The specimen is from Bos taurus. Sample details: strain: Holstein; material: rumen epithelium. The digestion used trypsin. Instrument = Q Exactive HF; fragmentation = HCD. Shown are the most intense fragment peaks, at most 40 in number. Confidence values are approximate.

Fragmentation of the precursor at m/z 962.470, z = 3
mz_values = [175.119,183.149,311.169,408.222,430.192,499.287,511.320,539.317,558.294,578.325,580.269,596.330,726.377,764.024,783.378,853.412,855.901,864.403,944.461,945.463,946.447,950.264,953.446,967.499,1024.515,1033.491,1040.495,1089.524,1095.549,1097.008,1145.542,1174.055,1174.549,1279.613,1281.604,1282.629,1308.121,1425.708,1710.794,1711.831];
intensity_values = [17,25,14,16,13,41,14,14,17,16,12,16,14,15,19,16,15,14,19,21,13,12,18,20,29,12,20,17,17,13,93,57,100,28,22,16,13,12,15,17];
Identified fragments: -
Top hit: unidentified
Observed mass: 2884.388 Da